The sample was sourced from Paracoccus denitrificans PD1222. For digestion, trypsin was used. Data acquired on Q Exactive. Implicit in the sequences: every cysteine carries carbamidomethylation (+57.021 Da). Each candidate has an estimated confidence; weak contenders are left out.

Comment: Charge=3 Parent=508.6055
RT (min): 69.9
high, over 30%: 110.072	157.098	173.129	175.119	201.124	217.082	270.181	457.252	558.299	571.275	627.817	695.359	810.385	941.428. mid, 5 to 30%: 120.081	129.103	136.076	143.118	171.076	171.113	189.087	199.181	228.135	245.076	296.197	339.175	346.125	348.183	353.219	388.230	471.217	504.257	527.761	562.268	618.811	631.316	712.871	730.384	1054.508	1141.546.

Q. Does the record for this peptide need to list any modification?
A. No modification to report.

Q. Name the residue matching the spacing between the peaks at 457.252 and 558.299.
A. A difference of 101.047 is observed; it matches threonine (T), residue mass 101.048.

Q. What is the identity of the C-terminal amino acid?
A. The residue is arginine (R).

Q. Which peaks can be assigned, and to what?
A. 175.119 is y1, 457.252 is y4, 558.299 is y5, 695.359 is y6, 348.183 is y6^2, 810.385 is y7, 941.428 is y8, 471.217 is y8^2, 1054.508 is y9, 527.761 is y9^2, 1141.546 is y10, 571.275 is y10^2, 627.817 is y11^2, 712.871 is y13^2, 157.098 is b2, 270.181 is b3, 339.175 is y6-H2O^2, 562.268 is y10-H2O^2, 618.811 is y11-H2O^2, 129.103 is a2, 143.118 is int. GI-CO, 171.113 is int. GI, 173.129 is int. IS-CO, 201.124 is int. IS, 110.072 is imm(H)

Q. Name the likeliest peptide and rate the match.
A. VGIISLMDHTPGQR
Probability: 99%
Probable co-eluting peptide: TDEMLGYLHDEVEHHVNEGGVR, 5+, precursor 508.04. Ions: 217.082 is b2, 346.125 is b3, 388.230 is y4, 631.316 is y6, 730.384 is y7